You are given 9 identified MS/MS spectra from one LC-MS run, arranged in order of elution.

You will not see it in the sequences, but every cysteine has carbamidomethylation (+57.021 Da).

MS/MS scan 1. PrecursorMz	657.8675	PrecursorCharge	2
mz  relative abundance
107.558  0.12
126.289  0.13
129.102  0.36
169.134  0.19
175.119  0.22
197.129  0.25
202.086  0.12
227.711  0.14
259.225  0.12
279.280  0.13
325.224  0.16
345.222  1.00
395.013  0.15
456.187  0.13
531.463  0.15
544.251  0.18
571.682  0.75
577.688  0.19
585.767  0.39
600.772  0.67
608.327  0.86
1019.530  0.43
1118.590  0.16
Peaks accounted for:
mz,ion
1019.530,y9
1118.590,y10
608.327,y11(2+)
197.129,b2
129.102,y1-H2O
169.134,a2
Candidate: VPVDQVTETAKK (probable)

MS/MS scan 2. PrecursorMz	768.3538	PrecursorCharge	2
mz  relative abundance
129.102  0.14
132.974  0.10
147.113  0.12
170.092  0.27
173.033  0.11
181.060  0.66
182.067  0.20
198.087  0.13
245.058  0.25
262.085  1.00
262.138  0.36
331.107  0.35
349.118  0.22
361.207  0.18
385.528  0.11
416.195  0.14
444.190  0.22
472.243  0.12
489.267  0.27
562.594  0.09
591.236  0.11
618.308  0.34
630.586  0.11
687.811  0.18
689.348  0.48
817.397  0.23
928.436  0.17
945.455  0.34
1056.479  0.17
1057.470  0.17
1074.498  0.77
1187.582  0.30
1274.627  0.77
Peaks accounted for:
mz,ion
147.113,y1
262.138,y2
361.207,y3
489.267,y4
618.308,y5
689.348,y6
817.397,y7
945.455,y8
1074.498,y9
1187.582,y10
1274.627,y11
262.085,b2
349.118,b3
591.236,b5
129.102,y1-H2O
472.243,y4-NH3
928.436,y8-NH3
1056.479,y9-H2O
1057.470,y9-NH3
198.087,b2-CH4SO
245.058,b2-NH3
331.107,b3-H2O
444.190,b4-H2O
Candidate: NM[Oxidation]SIEQQAEQVDK (confident)

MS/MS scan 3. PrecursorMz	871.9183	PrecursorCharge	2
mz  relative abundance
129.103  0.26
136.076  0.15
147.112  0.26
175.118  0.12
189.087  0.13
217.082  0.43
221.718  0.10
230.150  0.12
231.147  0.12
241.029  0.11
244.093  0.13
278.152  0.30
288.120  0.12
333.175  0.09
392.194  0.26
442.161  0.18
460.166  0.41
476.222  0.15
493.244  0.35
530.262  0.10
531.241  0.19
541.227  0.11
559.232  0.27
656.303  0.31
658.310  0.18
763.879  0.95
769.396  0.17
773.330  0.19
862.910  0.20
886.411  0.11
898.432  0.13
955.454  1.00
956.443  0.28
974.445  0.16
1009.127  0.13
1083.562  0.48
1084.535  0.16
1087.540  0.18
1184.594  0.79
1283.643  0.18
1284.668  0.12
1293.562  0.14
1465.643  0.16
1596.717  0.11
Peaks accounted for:
mz,ion
147.112,y1
278.152,y2
392.194,y3
493.244,y4
656.303,y5
769.396,y6
898.432,y7
955.454,y8
1184.594,y10
763.879,y14(2+)
217.082,b2
288.120,b3
460.166,b5
559.232,b6
974.445,b10
1596.717,b15
129.103,y1-H2O
476.222,y4-NH3
442.161,b5-H2O
541.227,b6-H2O
189.087,a2
531.241,a6
862.910,p-H2O(2+)
230.150,internal-TK
244.093,internal-DAG
136.076,imm(Y)
Candidate: TDAGDVTKGELYTNMK (confident)

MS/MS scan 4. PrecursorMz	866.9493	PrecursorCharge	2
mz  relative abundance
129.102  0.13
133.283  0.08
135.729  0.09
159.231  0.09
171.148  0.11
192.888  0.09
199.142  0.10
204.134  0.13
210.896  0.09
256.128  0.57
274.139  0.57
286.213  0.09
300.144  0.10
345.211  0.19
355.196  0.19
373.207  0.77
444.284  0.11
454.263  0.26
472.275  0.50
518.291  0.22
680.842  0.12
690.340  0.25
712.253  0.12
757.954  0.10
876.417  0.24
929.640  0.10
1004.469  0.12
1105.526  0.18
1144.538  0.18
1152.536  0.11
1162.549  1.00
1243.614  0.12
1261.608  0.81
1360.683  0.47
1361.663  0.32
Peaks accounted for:
mz,ion
204.134,y2
518.291,y5
690.340,y7
876.417,y8
1004.469,y9
1105.526,y10
1162.549,y11
1261.608,y12
1360.683,y13
680.842,y13(2+)
274.139,b3
373.207,b4
472.275,b5
129.102,y1-H2O
1144.538,y11-H2O
1243.614,y12-H2O
256.128,b3-H2O
355.196,b4-H2O
454.263,b5-H2O
345.211,a4
444.284,a5
171.148,internal-VV-CO
199.142,internal-VV
Candidate: SSVVVVGTQWGDEGKGK (confident)

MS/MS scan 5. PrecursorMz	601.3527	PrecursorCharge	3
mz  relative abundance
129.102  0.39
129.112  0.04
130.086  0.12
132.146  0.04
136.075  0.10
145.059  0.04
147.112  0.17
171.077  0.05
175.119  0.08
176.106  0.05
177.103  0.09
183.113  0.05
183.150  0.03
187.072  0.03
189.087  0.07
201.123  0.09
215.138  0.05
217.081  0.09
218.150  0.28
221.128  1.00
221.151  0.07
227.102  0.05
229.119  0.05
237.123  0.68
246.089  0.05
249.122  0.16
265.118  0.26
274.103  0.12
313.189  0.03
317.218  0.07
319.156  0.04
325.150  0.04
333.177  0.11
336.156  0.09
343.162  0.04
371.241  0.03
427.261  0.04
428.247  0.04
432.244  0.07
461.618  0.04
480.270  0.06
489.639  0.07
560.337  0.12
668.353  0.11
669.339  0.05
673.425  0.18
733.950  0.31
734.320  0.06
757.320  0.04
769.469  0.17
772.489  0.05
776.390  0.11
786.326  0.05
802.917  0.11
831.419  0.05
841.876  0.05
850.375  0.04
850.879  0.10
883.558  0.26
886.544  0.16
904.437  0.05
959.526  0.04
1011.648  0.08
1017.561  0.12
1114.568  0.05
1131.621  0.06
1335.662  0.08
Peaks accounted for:
mz,ion
147.112,y1
317.218,y3
673.425,y7
883.558,y9
1011.648,y10
733.950,y15(2+)
489.639,y15(3+)
769.469,y16(2+)
265.118,b2
336.156,b3
129.102,y1-H2O
130.086,y1-NH3
237.123,a2
313.189,internal-AAIG
343.162,internal-PGST
136.075,imm(Y)
Candidate: TYAPGSTIKPITAAIGLK (probable)
Likely interfering peptide: TFSEGFNMNVIKVDAK (3+, m/z 600.64): y2 218.150, b2 249.122, y3 333.177, y4 432.244, y5 560.337, y7 772.489, y10 1131.621

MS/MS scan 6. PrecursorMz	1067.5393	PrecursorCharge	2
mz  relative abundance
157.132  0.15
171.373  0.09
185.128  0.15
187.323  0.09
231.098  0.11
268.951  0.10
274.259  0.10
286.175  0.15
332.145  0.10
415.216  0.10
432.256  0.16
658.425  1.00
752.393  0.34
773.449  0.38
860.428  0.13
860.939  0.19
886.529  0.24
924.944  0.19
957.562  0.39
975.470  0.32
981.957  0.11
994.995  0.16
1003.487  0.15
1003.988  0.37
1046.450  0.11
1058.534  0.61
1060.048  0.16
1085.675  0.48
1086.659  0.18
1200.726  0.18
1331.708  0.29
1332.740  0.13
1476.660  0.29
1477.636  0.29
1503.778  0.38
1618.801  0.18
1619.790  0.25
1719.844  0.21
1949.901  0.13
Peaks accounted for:
mz,ion
432.256,y3
658.425,y5
773.449,y6
886.529,y7
957.562,y8
1085.675,y9
1503.778,y13
752.393,y13(2+)
1618.801,y14
1719.844,y15
860.428,y15(2+)
924.944,y16(2+)
975.470,y17(2+)
185.128,b2
286.175,b3
415.216,b4
1476.660,b14
157.132,a2
1058.534,p-H2O(2+)
231.098,internal-TE
332.145,internal-TET
Candidate: ALTETDGDMDKAIDLLREK (confident)

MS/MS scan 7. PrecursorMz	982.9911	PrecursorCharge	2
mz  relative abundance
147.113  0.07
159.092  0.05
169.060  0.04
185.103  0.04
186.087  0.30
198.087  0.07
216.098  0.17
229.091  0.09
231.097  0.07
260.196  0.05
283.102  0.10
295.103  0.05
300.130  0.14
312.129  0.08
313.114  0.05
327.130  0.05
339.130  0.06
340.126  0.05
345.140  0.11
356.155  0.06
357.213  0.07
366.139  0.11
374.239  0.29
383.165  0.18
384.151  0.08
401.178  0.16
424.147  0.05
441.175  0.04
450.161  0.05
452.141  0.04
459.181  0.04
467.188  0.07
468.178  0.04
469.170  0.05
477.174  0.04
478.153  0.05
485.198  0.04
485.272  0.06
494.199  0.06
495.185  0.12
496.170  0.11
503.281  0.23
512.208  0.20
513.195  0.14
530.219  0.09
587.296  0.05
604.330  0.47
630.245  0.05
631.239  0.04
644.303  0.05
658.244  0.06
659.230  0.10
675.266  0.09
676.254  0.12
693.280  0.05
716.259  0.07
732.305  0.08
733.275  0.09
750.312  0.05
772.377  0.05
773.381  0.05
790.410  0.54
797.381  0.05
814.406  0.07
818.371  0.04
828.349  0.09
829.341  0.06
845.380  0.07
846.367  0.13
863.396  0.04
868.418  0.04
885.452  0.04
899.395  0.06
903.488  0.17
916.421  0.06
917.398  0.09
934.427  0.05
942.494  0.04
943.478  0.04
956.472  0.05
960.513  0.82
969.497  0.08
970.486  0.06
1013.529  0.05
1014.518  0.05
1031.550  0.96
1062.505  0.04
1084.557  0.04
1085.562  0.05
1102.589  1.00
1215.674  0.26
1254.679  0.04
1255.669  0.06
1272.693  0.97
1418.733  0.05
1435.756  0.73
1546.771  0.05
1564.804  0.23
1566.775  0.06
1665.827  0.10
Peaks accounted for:
mz,ion
147.113,y1
260.196,y2
374.239,y3
503.281,y4
604.330,y5
790.410,y6
903.488,y7
960.513,y8
1031.550,y9
1102.589,y10
1215.674,y11
1272.693,y12
1435.756,y13
1564.804,y14
186.087,b2
300.130,b3
401.178,b4
530.219,b5
693.280,b6
750.312,b7
863.396,b8
934.427,b9
357.213,y3-NH3
485.272,y4-H2O
587.296,y5-NH3
773.381,y6-NH3
942.494,y8-H2O
943.478,y8-NH3
1014.518,y9-NH3
1085.562,y10-NH3
1254.679,y12-H2O
1255.669,y12-NH3
1418.733,y13-NH3
169.060,b2-NH3
283.102,b3-NH3
383.165,b4-H2O
384.151,b4-NH3
512.208,b5-H2O
513.195,b5-NH3
675.266,b6-H2O
676.254,b6-NH3
733.275,b7-NH3
845.380,b8-H2O
846.367,b8-NH3
916.421,b9-H2O
917.398,b9-NH3
198.087,internal-NT-H2O
216.098,internal-NT
229.091,internal-NN
231.097,internal-TE
327.130,internal-NTE-H2O
345.140,internal-NTE
459.181,internal-NNTE
159.092,imm(W)
Candidate: ANNTEYGLAAGLWTENLK (confident)

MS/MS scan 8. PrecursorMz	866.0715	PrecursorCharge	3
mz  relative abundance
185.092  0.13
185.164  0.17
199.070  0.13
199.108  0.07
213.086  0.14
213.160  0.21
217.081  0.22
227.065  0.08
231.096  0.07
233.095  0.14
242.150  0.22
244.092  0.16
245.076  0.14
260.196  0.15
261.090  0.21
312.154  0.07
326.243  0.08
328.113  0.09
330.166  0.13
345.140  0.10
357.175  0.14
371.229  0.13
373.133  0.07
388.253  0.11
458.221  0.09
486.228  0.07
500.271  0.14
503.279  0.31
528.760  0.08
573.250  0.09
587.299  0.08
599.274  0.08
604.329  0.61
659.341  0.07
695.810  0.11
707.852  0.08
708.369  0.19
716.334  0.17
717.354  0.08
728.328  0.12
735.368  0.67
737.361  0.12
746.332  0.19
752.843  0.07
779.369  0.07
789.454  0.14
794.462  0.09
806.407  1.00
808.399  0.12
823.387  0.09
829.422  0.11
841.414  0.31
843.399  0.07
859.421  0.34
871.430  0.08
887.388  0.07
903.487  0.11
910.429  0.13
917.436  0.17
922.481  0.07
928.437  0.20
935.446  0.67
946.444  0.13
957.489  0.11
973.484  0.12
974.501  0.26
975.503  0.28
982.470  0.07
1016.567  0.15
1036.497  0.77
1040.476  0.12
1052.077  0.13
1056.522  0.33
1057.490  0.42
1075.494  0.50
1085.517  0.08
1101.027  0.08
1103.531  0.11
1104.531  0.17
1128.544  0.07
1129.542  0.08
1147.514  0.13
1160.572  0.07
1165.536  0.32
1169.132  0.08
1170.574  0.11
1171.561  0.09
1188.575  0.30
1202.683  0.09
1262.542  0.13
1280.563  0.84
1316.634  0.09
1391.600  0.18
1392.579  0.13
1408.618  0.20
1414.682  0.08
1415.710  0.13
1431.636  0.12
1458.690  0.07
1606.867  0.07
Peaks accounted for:
mz,ion
260.196,y2
388.253,y3
503.279,y4
604.329,y5
735.368,y6
806.407,y7
935.446,y8
1036.497,y9
1165.536,y10
1280.563,y11
1408.618,y12
779.369,y20(3+)
261.090,b2
746.332,b6
859.421,b7
946.444,b8
1075.494,b9
1188.575,b10
1316.634,b11
716.334,b12(2+)
371.229,y3-NH3
587.299,y5-NH3
717.354,y6-H2O
917.436,y8-H2O
1147.514,y10-H2O
1262.542,y11-H2O
1391.600,y12-NH3
695.810,y12-H2O(2+)
752.843,y13-NH3(2+)
728.328,b6-H2O
841.414,b7-H2O
928.437,b8-H2O
1057.490,b9-H2O
1170.574,b10-H2O
1171.561,b10-NH3
887.388,b15-NH3(2+)
233.095,a2
199.070,internal-SE-H2O
213.086,internal-ET-H2O
217.081,internal-SE
227.065,internal-DE-H2O
231.096,internal-ET
242.150,internal-LQ
244.092,internal-QD
245.076,internal-DE
312.154,internal-EIS-H2O
330.166,internal-EIS
345.140,internal-TDQ
357.175,internal-LQD
373.133,internal-QDE
458.221,internal-SELQ
500.271,internal-KEEI
Candidate: EMVKEEISELQDETEAMTDQLK (confident)

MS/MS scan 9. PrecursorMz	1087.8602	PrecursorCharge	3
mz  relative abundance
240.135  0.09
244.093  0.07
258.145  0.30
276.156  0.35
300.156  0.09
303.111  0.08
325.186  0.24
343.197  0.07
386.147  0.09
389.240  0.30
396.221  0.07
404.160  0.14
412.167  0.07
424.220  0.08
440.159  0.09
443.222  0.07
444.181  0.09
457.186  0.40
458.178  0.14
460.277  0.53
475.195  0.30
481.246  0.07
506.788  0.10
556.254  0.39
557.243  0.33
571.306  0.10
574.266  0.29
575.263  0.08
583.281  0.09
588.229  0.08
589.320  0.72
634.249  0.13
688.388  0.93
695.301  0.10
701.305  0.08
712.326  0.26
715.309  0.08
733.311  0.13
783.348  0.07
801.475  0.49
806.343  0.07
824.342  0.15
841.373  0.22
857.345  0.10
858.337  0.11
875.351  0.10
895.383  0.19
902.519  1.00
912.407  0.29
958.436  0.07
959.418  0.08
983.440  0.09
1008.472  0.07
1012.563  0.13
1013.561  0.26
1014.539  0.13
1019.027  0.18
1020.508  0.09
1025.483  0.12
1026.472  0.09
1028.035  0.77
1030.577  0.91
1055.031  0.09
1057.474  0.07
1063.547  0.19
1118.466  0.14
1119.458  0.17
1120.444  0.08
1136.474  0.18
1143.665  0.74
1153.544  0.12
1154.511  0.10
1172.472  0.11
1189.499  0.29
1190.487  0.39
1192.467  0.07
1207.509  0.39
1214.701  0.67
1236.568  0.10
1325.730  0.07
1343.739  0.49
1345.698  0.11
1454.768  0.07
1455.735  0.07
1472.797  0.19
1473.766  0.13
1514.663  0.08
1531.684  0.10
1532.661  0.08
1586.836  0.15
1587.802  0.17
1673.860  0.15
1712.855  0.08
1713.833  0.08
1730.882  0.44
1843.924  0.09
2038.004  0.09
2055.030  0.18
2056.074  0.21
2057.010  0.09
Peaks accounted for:
mz,ion
276.156,y2
389.240,y3
460.277,y4
589.320,y5
688.388,y6
801.475,y7
902.519,y8
1030.577,y9
1143.665,y10
1214.701,y11
1343.739,y12
1472.797,y13
1586.836,y14
1673.860,y15
1730.882,y16
1028.035,y19(2+)
1063.547,y20(2+)
303.111,b3
404.160,b4
475.195,b5
574.266,b6
875.351,b9
1136.474,b12
1207.509,b13
1531.684,b16
258.145,y2-H2O
571.306,y5-H2O
1012.563,y9-H2O
1013.561,y9-NH3
506.788,y9-H2O(2+)
1325.730,y12-H2O
1454.768,y13-H2O
1019.027,y19-H2O(2+)
1055.031,y20-NH3(2+)
386.147,b4-H2O
457.186,b5-H2O
556.254,b6-H2O
557.243,b6-NH3
857.345,b9-H2O
858.337,b9-NH3
1118.466,b12-H2O
1189.499,b13-H2O
1190.487,b13-NH3
1514.663,b16-NH3
244.093,internal-NE
300.156,internal-VEA
325.186,internal-PNL
343.197,internal-LQT
583.281,internal-PNLGSN
Candidate: GMNTAVGDEGGFAPNLGSNEEALQTIVEAIEK (confident)

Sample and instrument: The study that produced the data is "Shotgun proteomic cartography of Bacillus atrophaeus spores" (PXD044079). organism=Bacillus atrophaeus ATCC 9372. Shotgun proteomics was used to catalogue the proteome of Bacillus atrophaeus spores, a biological indicator used to test decontamination procedures. Four spore protein samples were analysed. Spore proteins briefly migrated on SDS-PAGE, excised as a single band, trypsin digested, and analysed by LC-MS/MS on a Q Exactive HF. Sample details: strain: ATCC 9372; material: spores; extract: SDS-PAGE single band, trypsin digest. Peptides were produced with trypsin as the protease. The mass spectrometer was Q Exactive HF.